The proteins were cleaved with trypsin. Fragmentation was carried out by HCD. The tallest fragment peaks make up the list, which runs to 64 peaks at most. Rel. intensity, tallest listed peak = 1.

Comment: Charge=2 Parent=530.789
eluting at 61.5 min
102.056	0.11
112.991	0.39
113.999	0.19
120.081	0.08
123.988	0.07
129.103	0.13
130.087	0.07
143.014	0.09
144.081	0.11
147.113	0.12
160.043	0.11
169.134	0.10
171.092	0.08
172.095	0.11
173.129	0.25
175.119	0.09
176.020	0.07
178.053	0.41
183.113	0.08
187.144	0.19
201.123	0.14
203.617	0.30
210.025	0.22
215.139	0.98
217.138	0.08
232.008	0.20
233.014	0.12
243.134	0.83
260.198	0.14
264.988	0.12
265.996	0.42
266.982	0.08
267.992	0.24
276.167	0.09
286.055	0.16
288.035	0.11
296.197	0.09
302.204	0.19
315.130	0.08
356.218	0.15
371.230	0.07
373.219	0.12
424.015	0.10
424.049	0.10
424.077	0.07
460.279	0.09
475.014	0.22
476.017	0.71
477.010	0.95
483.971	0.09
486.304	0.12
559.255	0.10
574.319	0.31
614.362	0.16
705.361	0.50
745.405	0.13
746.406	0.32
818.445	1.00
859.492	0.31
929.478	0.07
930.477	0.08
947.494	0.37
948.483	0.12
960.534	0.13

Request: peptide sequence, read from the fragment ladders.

With a charge of 2+, the precursor at m/z 530.789 amounts to 1059.563 Da as a neutral molecule.

y series read C-terminus first; origin at water plus a proton (19.018):
y1 147.113: +128.095 = K
y2 260.198: +113.085 = L/I
y4 460.279: +200.081 = perhaps A + E (order unknown)
y5 574.319: +114.040 = N
y6 705.361: +131.042 = M
y7 818.445: +113.084 = L/I
y8 947.494: +129.049 = E
Remaining mass between the last y ion and MH+: 113.08 = L/I

From a start of one proton (1.007), the b ions read from the N-terminal end:
b2 243.134: +242.127 = perhaps E + L/I, or K + N (order unknown)
b3 356.218: +113.084 = L/I

That gives LELMN[200.081]LK; these steps do not settle the rest. Leu and Ile weigh the same, so both are written L.

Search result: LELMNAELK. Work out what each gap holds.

200.081 Da is AE, whose residues add up to 200.080.
Its calculated mass is 1059.563 Da, and the precursor gives 1059.563.

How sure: 0.99
Annotation: 102.056 = immonium E; 129.103 = y1-H2O; 130.087 = y1-NH3; 147.113 = y1; 215.139 = a2; 243.134 = b2; 260.198 = y2; 315.130 = internal-NAE; 356.218 = b3; 371.230 = y3-H2O; 460.279 = y4; 574.319 = y5; 705.361 = y6; 818.445 = y7; 929.478 = y8-H2O; 930.477 = y8-H2O iso1; 947.494 = y8